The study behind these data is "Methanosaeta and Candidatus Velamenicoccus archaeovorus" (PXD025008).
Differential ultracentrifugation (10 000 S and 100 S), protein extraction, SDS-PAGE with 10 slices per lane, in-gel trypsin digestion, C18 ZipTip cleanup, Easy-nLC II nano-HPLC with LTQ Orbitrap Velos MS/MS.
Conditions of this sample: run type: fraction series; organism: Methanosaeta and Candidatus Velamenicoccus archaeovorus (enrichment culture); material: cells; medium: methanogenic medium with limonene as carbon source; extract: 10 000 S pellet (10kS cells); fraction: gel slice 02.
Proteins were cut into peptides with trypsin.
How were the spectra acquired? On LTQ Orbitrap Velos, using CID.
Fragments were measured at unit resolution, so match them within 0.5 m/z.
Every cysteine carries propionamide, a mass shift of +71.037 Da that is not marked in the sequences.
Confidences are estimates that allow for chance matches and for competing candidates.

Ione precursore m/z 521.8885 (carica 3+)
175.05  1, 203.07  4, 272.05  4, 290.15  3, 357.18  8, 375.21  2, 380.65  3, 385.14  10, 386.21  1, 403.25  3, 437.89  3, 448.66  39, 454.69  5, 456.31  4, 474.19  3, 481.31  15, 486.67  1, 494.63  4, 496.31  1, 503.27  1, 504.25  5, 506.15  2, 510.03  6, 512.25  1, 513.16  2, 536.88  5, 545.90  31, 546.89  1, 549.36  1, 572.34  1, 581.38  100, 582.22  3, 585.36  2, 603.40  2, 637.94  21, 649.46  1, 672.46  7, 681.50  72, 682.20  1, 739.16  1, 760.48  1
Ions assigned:
| m/z | ion |
|---|---|
| 203.07 | b2 |
| 272.05 | b3-H2O |
| 290.15 | b3 |
| 380.65 | y6(2+) |
| 385.14 | b4-H2O |
| 386.21 | b4-H2O M+1 |
| 403.25 | b4 |
| 437.89 | y7(2+) |
| 454.69 | y12(3+) |
| 456.31 | b5-H2O |
| 474.19 | b5 |
| 481.31 | y8(2+) |
| 536.88 | y9-H2O(2+) |
| 545.90 | y9(2+) |
| 581.38 | y10(2+) |
| 585.36 | b6-H2O |
| 637.94 | y11(2+) |
| 681.50 | y12(2+) |
Top hit: SDSLAESNPM[Oxidation]M[Oxidation]GHR (confidence 99%)
Modified residues: oxidation on M10 and oxidation on M11 | Molecular formula: C60H98N20O25S2 | Calculated mass: 1562.6453 Da | Backbone bonds with an ion: 7 of 13 | Residues the ladder does not order: S1-D2, P9-R14